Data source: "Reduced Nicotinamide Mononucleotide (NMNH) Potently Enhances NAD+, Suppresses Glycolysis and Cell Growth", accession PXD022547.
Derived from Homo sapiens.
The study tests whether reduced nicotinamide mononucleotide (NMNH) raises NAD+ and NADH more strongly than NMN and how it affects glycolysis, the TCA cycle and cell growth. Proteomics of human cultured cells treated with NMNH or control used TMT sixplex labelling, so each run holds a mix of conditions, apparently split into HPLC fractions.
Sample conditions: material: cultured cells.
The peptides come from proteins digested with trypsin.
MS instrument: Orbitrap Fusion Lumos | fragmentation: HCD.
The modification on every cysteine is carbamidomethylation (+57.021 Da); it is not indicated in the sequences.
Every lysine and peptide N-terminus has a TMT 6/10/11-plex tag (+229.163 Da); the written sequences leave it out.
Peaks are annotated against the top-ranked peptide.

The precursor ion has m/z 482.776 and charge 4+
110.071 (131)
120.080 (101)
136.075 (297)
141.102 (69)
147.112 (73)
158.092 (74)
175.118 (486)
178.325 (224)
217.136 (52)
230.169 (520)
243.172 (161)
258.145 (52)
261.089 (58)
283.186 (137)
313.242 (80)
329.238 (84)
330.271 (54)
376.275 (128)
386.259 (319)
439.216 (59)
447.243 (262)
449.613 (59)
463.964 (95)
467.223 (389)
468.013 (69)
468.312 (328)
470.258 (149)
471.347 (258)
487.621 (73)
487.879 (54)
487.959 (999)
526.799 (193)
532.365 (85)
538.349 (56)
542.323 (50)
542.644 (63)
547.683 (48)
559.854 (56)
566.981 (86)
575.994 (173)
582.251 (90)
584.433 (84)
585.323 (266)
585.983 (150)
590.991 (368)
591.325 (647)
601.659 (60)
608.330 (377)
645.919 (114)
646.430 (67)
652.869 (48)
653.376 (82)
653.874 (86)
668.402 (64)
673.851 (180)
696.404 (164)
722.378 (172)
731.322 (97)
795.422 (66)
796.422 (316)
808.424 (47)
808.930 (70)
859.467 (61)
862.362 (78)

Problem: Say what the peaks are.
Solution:
  136.075 imm Y
  158.092 y1-NH3
  175.118 y1
  230.169 cleaved tag
  243.172 b2^2
  283.186 b3-NH3^2
  329.238 b1
  449.613 b7^3
  467.223 y3
  468.312 b2-NH3
  470.258 y5^2
  471.347 internal LK
  487.959 b8^3
  526.799 y6^2
  582.251 y4
  585.323 b10^3
  608.330 y7^2
  673.851 y8^2
  696.404 b4-NH3
  722.378 y9^2
  859.467 b5-NH3

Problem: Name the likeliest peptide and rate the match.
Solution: VRPMYLKDYER (very strong, 99%)

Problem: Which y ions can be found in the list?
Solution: y1, y3, y4, y5, y6, y7, y8 and y9.

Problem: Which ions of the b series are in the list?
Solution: b1, b2, b7, b8 and b10.